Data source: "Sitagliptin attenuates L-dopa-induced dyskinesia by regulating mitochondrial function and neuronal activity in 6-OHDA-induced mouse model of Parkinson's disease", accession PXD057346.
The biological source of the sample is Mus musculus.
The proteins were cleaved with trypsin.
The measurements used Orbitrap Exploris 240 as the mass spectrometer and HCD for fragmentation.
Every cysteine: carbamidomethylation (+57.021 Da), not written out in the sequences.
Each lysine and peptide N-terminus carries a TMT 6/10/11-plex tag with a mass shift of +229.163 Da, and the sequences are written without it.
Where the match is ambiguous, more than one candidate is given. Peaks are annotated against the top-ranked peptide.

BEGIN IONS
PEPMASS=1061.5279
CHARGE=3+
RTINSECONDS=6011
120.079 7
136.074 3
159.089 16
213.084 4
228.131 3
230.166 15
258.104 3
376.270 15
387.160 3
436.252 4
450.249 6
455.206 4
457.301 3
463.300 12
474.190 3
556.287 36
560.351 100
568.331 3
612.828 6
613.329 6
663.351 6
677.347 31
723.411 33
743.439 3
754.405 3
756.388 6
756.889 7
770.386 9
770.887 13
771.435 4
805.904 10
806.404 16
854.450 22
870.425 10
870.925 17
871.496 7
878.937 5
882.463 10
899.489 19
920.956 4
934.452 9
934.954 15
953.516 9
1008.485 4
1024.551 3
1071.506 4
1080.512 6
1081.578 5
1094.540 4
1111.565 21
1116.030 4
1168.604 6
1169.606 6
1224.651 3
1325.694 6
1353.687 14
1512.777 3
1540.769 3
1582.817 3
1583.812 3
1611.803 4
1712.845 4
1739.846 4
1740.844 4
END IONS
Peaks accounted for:
y1 376.27
y2 463.30
y3 560.35
y4 723.41
y5 854.45
y6 953.52
y7 1024.55
y8 1081.58
y9 1168.60
b2 457.30
b4 771.44
b5 899.49
b5++ 450.25
b7 1111.57
b7++ 556.29
b8 1224.65
b8++ 612.83
b9 1353.69
b9++ 677.35
b10++ 770.39
b11++ 805.90
b12 1739.85
b12++ 870.43
b13++ 934.45
b3-NH3 568.33
b4-NH3 754.41
b5-NH3 882.46
b7-NH3 1094.54
b16-NH3++ 1071.51
a4 743.44
a5 871.50
a9 1325.69
internal PD 213.08
internal GAV 228.13
internal EQ 258.10
internal EWA 387.16
internal PDIE 455.21
immonium F 120.08
immonium Y 136.07
immonium W 159.09
tag ion 230.17
b8++ M+1 613.33
b10++ M+1 770.89
b11++ M+1 806.40
b12++ M+1 870.93
b13++ M+1 934.95
y9 M+1 1169.61
b12 M+1 1740.84
Call: ARQWQPDIEWAEQFSGAVMYPSK 0.99
Modifications: only the fixed ones
Elemental formula: C140[13C]8H218N34[15N]2O40S
Theoretical neutral mass: 3181.6061 Da
Cleavages seen: 19 of 22
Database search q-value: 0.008
Species: Mus musculus
Neutral mass: 3181.562 Da
Peptide ends: one end was not made by the enzyme
Order taken from the database: A1-R2, Q3-W4, P6-D7